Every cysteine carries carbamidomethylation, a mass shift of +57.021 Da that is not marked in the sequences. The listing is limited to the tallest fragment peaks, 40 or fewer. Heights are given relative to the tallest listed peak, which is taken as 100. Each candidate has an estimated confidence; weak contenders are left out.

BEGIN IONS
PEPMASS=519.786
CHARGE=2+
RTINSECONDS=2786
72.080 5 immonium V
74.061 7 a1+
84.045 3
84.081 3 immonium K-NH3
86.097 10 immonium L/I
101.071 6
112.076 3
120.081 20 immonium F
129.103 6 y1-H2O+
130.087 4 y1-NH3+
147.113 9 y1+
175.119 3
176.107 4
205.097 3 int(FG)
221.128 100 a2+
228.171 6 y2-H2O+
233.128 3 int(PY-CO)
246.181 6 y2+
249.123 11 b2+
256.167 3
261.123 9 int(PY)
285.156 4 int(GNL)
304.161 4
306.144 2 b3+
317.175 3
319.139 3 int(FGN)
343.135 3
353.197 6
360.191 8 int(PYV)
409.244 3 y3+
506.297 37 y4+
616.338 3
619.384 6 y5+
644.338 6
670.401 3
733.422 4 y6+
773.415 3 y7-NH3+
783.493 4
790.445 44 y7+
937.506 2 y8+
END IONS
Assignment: TFGNLPYVK (confident)
Modifications: none | Chemical formula: C50H75N11O13 | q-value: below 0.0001 | Source protein: Agmatinase (SMACR_04981, A0A8S8ZIJ4) | Residues: 20-28 | Protein's organism: Sordaria macrospora | Measured neutral mass: 1037.557 Da | Order not fixed by the main ion series: none

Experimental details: The biological source of the sample is Sordaria macrospora. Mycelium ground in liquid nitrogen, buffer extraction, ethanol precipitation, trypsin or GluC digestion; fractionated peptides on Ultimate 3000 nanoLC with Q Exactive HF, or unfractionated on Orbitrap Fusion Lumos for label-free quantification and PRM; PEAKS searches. Recorded for this sample: strain: R19027 (wild type); genotype: wild type; genome: PRJNA391581; material: mycelium; time: 7 days; medium: BMM liquid medium; method: trypsin digestion, pH 8. The proteins underwent trypsin digestion.